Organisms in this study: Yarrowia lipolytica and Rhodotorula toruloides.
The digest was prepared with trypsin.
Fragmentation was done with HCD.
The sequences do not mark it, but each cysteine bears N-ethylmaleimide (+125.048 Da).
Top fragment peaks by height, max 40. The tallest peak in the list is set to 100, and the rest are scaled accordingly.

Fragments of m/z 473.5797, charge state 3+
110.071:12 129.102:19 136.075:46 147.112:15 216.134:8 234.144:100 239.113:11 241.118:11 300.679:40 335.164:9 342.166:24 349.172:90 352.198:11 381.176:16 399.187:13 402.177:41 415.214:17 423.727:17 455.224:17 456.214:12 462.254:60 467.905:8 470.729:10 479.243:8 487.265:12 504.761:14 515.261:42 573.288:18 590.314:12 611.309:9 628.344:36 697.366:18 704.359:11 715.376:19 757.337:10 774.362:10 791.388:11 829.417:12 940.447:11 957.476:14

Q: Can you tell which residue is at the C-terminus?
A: Lysine, written K.

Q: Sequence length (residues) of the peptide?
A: Number of residues: 12.

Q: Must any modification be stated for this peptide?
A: No modification to report.

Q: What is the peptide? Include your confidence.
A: YTHLLSNQLDSK [almost certain]

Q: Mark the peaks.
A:
ion	m/z
immonium H	110.071
y1-H2O	129.102
immonium Y	136.075
y1	147.112
y2-H2O	216.134
y2	234.144
internal TH	239.113
y3	349.172
internal THL	352.198
b3	402.177
b7^2+	415.214
y4	462.254
p-NH3^3+	467.905
b8-NH3^2+	470.729
b8^2+	479.243
a4	487.265
b4	515.261
y5-NH3	573.288
y5	590.314
b5	628.344
b6-H2O	697.366
y6	704.359
b6	715.376
y7-NH3	774.362
y7	791.388
b7	829.417
b8-NH3	940.447
b8	957.476